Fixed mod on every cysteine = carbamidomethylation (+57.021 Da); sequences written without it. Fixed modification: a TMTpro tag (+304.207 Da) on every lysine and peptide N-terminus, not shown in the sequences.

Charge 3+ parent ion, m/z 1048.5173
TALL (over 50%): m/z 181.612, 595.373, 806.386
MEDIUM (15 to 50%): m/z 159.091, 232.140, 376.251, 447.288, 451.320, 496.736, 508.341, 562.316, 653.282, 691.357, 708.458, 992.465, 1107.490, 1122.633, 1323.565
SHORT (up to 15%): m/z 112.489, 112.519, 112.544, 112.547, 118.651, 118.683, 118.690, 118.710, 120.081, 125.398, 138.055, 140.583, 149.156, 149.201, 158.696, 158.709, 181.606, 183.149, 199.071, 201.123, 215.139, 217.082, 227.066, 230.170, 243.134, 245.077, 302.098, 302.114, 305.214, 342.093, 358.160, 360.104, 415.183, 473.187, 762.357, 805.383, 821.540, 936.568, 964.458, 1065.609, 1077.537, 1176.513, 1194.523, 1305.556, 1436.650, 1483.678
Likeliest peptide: AADEDWDSELEDDLLGEDLLSGK
Conf.: confident
Also possible: nothing close
Matched intensity: 66% | Bond coverage: 18 of 22 | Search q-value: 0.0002 | Neutral mass: 3142.530 Da | Residues whose order the peaks leave open: E11-L15
Peak annotations: 159.09 -> imm(W), 199.07 -> internal SE-H2O, 201.12 -> internal LS, 215.14 -> internal EL-CO, 217.08 -> internal SE, 227.07 -> internal DE-H2O, 243.13 -> internal EL, 245.08 -> internal DE, 302.10 -> internal GED, 302.11 -> internal DW, 305.21 -> whole tag, 342.09 -> internal DED-H2O, 358.16 -> internal LED, 360.10 -> internal DED, 376.25 -> b1, 415.18 -> internal LGED, 447.29 -> b2, 451.32 -> y1, 473.19 -> internal LEDD, 508.34 -> y2, 562.32 -> b3, 595.37 -> y3, 691.36 -> b4, 708.46 -> y4, 806.39 -> b5, 821.54 -> y5, 936.57 -> y6, 992.47 -> b6, 1065.61 -> y7, 1107.49 -> b7, 1122.63 -> y8, 1176.51 -> b8-H2O, 1194.52 -> b8, 1305.56 -> b9-H2O, 1323.57 -> b9, 1436.65 -> b10

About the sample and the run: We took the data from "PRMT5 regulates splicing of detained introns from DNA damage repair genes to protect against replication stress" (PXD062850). Species of origin: Homo sapiens. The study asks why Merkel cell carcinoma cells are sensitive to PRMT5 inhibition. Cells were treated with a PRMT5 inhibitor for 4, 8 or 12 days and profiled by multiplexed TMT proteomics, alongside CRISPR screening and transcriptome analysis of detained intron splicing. The proteins were cleaved with trypsin. Spectra were acquired by HCD fragmentation; the instrument was Orbitrap Eclipse.